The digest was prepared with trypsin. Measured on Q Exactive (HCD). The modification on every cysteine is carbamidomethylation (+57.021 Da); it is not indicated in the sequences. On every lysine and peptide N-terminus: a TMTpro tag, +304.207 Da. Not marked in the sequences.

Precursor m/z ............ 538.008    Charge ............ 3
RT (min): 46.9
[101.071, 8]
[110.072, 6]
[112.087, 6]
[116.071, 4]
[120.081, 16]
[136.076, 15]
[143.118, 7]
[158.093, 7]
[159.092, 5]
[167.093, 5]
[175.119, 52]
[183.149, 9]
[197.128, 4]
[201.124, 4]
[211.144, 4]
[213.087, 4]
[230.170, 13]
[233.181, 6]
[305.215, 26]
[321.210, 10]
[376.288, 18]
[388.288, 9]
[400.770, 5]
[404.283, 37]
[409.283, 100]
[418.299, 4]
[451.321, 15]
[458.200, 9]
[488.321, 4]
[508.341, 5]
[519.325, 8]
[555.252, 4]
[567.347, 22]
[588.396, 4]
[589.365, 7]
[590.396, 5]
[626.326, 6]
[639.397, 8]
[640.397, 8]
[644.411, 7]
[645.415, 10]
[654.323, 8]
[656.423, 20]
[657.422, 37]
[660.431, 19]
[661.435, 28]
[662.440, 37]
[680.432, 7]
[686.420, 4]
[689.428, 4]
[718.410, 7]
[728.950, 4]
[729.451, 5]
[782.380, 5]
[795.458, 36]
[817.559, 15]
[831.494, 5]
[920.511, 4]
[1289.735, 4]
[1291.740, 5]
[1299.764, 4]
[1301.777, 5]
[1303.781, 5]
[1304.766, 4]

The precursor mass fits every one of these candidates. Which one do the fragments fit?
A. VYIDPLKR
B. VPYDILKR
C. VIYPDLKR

(A)
The b and y ion matches total 7 for A, 2 for B and 3 for C.

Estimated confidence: probable
Ion assignments: 409.28 y4 2+, 175.12 y1, 404.28 b1, 795.46 b4, 305.22 whole tag, 567.35 b2, 376.29 a1, 136.08 imm Y, 817.56 y4, 183.15 internal PL-CO, 680.43 b3, 158.09 y1-NH3, 112.09 imm R-NH3, 400.77 y4-NH3 2+, 590.40 y2-NH3, 211.14 internal PL, 213.09 internal DP